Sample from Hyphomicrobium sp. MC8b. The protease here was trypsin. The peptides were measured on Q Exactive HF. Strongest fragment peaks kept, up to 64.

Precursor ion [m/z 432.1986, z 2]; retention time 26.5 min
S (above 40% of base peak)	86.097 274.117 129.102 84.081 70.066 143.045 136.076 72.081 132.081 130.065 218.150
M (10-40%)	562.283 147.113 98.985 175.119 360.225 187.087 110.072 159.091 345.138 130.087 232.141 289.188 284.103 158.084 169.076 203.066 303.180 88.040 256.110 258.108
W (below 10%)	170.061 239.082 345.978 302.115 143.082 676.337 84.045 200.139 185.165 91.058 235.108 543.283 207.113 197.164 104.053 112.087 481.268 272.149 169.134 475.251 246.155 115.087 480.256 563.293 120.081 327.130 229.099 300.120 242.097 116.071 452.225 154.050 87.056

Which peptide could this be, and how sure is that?
DWSDAAAK (secure, 99%)

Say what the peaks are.
147.113 y1 | 218.150 y2 | 289.188 y3 | 360.225 y4 | 475.251 y5 | 562.283 y6 | 302.115 b2 | 129.102 y1-18 | 130.087 y1-17 | 200.139 y2-18 | 284.103 b2-18 | 88.040 a1 | 274.117 a2 | 258.108 DAA internal | 345.138 SDAA internal | 84.081 imm K-17 | 159.091 imm W

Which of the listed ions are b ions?
b2.

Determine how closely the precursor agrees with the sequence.
Computed m/z 432.1983, giving +0.6 ppm error.